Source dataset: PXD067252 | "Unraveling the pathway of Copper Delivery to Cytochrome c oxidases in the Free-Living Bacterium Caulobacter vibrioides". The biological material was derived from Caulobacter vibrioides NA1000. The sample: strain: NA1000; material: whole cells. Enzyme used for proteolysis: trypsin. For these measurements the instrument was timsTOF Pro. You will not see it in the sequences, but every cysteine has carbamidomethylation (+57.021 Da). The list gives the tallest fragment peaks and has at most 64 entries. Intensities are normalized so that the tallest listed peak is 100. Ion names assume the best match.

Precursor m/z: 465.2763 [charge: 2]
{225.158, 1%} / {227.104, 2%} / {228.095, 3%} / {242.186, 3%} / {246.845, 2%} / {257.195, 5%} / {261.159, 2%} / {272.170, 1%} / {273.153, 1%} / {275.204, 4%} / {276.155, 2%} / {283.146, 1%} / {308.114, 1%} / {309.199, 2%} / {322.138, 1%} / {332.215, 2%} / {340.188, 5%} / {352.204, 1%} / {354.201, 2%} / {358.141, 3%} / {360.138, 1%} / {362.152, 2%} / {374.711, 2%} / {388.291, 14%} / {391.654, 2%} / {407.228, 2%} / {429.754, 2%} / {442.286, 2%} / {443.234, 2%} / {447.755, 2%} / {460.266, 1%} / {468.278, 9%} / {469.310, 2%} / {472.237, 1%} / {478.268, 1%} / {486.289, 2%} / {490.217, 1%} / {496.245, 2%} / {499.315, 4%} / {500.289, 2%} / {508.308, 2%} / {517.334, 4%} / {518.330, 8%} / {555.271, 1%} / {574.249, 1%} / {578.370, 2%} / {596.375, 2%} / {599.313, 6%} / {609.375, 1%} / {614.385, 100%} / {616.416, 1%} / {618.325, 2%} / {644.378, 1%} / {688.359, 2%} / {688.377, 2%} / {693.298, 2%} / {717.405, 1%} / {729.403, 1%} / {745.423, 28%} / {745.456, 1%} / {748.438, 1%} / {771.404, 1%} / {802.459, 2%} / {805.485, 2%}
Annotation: 275.204 [y2], 388.291 [y3], 517.334 [y4], 614.385 [y5], 745.423 [y6], 429.754 [y7(2+)], 257.195 [y2-18], 499.315 [y4-18], 596.375 [y5-18], 227.104 [PE internal], 242.186 [LK internal], 340.188 [PEL internal], 358.141 [MPE internal], 468.278 [PELK internal]
Candidates:
#1 ALMPELKK - 99%
Mods: none
Cleavages seen: 6 of 7
From protein: Glucans biosynthesis glucosyltransferase H (opgH, B8GX72)
Position in protein: 438-445
Protein's organism: Caulobacter vibrioides
Order not fixed by the main ion series: none